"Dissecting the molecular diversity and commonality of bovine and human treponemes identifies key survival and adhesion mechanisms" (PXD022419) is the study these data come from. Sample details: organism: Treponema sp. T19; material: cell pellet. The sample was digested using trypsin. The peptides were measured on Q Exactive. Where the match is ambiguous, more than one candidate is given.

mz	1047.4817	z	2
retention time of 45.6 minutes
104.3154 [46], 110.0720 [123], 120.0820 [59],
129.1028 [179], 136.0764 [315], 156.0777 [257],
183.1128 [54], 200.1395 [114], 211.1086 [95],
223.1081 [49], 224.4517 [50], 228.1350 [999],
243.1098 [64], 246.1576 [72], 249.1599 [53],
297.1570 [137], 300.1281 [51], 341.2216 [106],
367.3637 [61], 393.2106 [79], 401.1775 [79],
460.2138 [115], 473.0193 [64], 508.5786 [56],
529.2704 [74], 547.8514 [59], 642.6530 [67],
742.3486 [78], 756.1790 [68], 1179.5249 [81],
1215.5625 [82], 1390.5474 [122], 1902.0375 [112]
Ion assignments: 156.08 y1, 243.11 y2, 300.13 y3, 401.18 y4, 529.27 y5, 1390.55 y12, 228.14 b2, 341.22 b3, 1179.52 b10, 211.11 b2-NH3, 200.14 a2, 110.07 immonium H, 136.08 immonium Y
Likeliest peptide: LNLSYIDAC(+57.02)EEQEKTGSH
Reliability: 0.99
Other contenders: none
Modifications: carbamidomethylation on C9
Chemical formula: C87H136N24O34S
Precursor mass error: +5.6 ppm
Intensity explained: 62%
Cleavages seen: 9 of 17
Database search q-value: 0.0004
Source protein: Polyribonucleotide nucleotidyltransferase (pnp, A0AA87NT67)